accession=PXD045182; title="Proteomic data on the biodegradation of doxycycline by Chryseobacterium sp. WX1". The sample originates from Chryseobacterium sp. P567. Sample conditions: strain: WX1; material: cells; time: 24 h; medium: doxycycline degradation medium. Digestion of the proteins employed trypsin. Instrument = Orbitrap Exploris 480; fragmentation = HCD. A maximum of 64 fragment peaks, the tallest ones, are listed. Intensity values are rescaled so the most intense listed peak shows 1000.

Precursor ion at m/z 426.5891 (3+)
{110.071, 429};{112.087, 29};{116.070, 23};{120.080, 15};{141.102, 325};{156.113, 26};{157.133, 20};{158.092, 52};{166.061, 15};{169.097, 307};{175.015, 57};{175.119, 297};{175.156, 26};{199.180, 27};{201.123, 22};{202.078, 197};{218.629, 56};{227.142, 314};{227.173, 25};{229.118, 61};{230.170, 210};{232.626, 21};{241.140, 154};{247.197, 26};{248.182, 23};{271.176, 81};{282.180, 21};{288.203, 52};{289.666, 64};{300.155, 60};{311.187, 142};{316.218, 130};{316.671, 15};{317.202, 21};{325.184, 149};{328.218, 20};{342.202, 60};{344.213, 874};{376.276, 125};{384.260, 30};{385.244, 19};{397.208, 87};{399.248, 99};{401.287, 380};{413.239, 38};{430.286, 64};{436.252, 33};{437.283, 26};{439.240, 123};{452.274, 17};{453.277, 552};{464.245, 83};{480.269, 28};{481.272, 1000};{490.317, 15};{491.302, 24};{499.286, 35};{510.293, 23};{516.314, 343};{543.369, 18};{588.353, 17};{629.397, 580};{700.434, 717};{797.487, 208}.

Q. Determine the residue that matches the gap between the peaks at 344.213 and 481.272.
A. With a residue mass of 137.059, histidine (H) matches the gap of 137.059.

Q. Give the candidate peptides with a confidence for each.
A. (+229.16)-NHPAIDLIR
P(correct): 0.99

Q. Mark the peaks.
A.
110.07: imm. H
112.09: imm. R-NH3
141.10: internal PA-CO
158.09: y1-NH3
169.10: internal PA
175.12: y1
199.18: internal LI-CO
201.12: internal ID-CO
227.17: internal LI
229.12: internal ID
230.17: intact tag
232.63: b2-NH3++
241.14: b2++
271.18: y2-NH3
282.18: internal PAI
288.20: y2
289.67: b3++
300.16: internal AID
316.22: a1
316.67: b4-NH3++
325.18: b4++
342.20: internal IDL
344.21: b1
384.26: y3-NH3
397.21: internal PAID
399.25: y7++
401.29: y3
413.24: internal AIDL
439.24: b6++
453.28: a2
464.25: b2-NH3
481.27: b2
499.29: y4-NH3
510.29: internal PAIDL
516.31: y4
629.40: y5
700.43: y6
797.49: y7